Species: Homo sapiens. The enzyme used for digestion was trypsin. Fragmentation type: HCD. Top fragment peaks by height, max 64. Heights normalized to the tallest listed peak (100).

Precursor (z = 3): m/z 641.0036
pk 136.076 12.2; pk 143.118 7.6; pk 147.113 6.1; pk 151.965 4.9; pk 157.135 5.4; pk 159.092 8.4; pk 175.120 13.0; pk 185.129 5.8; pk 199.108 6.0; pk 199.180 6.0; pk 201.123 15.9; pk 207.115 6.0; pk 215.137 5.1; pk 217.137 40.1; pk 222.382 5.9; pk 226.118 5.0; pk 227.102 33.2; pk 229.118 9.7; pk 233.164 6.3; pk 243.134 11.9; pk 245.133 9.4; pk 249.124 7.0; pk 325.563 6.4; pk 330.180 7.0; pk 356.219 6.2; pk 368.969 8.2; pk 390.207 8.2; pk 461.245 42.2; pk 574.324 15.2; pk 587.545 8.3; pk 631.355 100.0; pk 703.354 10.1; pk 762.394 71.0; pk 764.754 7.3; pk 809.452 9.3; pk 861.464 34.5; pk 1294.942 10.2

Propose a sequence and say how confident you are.
MLLELSFPEVMGLATNR
Confidence in the match: 99%

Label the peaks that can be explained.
{"631.355": "y6+", "762.394": "y7+", "461.245": "y4+", "217.137": "a2+", "861.464": "y8+", "227.102": "int PE", "201.123": "int LS", "175.120": "y1+", "243.134": "int LE", "229.118": "int EV", "245.133": "b2+", "390.207": "y3+", "356.219": "int LLE", "199.108": "int PE-CO", "185.129": "int LA", "157.135": "int LA-CO"}